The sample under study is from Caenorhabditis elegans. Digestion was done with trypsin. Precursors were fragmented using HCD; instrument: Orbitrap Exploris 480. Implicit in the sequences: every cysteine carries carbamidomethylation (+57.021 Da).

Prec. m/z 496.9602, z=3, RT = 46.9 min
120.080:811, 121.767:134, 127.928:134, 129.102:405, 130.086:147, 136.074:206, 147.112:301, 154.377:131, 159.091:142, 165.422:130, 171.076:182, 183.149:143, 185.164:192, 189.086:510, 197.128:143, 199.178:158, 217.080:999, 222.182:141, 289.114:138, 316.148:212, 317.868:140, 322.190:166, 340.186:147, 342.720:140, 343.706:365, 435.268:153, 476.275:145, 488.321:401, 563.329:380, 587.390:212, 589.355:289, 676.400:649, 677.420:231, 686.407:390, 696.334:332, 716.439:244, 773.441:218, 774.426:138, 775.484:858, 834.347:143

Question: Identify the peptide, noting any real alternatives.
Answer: KLVFVESPLESIK (99%)

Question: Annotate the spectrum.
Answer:
* 147.112 = y1+
* 476.275 = y4+
* 589.355 = y5+
* 686.407 = y6+
* 343.706 = y6++
* 773.441 = y7+
* 488.321 = b4+
* 587.390 = b5+
* 716.439 = b6+
* 129.102 = y1-H2O+
* 130.086 = y1-NH3+
* 316.148 = int VES
* 340.186 = int PLE
* 120.080 = immonium F

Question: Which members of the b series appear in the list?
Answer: b4, b5 and b6.

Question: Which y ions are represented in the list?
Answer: y1, y4, y5, y6 and y7.

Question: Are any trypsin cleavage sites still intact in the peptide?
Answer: No cut occurred after K1, so the count is 1.

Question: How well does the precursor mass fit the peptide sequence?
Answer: m/z (calc) = 496.9606; error = -0.8 ppm.